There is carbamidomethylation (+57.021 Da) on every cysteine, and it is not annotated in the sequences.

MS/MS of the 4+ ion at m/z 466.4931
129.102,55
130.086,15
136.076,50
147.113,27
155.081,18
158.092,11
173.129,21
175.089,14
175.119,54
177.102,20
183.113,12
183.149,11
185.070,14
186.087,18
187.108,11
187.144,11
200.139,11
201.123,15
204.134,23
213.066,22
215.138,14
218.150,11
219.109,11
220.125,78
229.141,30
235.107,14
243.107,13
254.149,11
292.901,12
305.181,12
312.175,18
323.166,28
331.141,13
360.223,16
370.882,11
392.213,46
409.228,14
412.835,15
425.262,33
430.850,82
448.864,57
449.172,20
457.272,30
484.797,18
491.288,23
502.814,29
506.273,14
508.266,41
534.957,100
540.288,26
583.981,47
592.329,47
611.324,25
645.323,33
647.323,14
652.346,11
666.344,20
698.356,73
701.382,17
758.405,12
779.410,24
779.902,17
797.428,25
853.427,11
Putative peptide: INKYAFSGGQVSADLHR (0.90)
Mods: none | Theoretical neutral mass: 1861.9435 Da | Matched intensity: 22% | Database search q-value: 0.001 | Protein: Tryptophan--tRNA ligase, cytoplasmic (WRS1, Q12109) | Location: 318-334 | Organism: Saccharomyces cerevisiae | Observed mass: 1861.943 Da
Annotated peaks:
y1: 175.119
y2: 312.175
y3: 425.262
y4: 540.288
y5: 611.324
y6: 698.356
y7: 797.428
y1-NH3: 158.092
y7-H2O: 779.410
a2: 200.139
internal-GGQ: 243.107
Y immonium: 136.076

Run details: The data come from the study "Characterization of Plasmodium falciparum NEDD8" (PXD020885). In terms of species, the sample is from Saccharomyces cerevisiae. Experimental condition: strain: BY4741; material: anti-HA immunoprecipitate of cell lysate; genotype: wild type; treatment: anti-HA immunoprecipitation; medium: YPD; extract: in-gel tryptic digest. Digest: trypsin. Fragmentation by HCD; spectra measured on Q Exactive HF.